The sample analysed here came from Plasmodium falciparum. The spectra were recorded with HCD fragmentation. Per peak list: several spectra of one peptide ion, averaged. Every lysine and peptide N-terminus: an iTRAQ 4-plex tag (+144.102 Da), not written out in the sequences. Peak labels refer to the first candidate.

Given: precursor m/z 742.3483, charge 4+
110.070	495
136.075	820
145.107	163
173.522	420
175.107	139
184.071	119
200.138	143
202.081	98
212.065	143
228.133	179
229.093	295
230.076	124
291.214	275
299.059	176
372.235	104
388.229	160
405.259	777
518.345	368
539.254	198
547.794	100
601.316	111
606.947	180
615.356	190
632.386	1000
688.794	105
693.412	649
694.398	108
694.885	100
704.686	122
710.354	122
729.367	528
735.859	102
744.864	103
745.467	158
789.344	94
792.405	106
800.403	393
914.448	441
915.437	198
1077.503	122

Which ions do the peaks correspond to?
{"136.075": "immonium Y", "145.107": "intact tag", "184.071": "internal NS-H2O", "200.138": "internal NI-CO", "202.081": "internal NS", "228.133": "internal NI", "229.093": "internal NN", "230.076": "internal DN", "291.214": "y1", "372.235": "b2", "388.229": "y2-NH3", "405.259": "y2", "518.345": "y3", "601.316": "y9^2", "615.356": "y4-NH3", "632.386": "y4", "729.367": "b5", "745.467": "y5", "800.403": "b6", "914.448": "b7", "915.437": "b7 iso1", "1077.503": "b8"}

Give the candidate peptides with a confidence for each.
INNNEANYNNSEEDNNNNININK - 0.99

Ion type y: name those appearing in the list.
y1, y2, y3, y4, y5 and y9.

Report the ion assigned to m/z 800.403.
m/z 800.403 corresponds to b6, i.e. the first 6 residues (INNNEA), charge 1+.